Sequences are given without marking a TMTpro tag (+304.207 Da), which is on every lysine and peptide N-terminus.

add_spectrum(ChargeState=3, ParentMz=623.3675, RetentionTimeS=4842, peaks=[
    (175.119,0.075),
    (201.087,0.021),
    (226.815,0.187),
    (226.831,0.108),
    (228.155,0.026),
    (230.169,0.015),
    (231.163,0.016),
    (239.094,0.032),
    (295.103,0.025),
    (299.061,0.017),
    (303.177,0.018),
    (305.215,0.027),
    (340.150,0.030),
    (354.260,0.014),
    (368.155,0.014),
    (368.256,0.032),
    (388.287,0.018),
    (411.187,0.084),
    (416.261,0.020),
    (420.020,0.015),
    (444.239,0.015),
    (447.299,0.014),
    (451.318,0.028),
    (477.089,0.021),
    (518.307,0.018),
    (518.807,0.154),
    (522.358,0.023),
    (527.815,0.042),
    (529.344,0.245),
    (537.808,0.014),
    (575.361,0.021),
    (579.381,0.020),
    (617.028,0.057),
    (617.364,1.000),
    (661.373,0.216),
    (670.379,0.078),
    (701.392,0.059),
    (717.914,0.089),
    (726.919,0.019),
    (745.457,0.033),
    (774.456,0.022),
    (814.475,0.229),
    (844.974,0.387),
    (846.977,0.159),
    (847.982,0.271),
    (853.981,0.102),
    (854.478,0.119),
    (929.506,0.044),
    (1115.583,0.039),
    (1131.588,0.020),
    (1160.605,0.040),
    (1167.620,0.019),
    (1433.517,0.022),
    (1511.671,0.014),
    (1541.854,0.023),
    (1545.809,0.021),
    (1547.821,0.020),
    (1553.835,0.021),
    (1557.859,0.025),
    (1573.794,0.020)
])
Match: KW(+15.99)DLGDIIGAR, probability 90%
Chemical formula: C72[13C]14H140N18[15N]4O23; Error: -0.3 ppm; Share of listed intensity explained: 51%; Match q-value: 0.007; Observed mass: 1867.081 Da; Residues whose order the peaks leave open: G5-D6, G9-A10
Matched peaks: 175.119 (y1); 303.177 (y3); 416.261 (y4); 529.344 (y5); 701.392 (y7); 814.475 (y8); 929.506 (y9); 1131.588 (y10); 527.815 (b3^2+); 670.379 (b6^2+); 726.919 (b7^2+); 518.807 (b3-H2O^2+); 661.373 (b6-H2O^2+); 717.914 (b7-H2O^2+); 774.456 (b8-H2O^2+); 617.364 (precursor-H2O^3+); 305.215 (cleaved tag)

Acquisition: Proteolysis: trypsin. Source instrument: Orbitrap Fusion Lumos.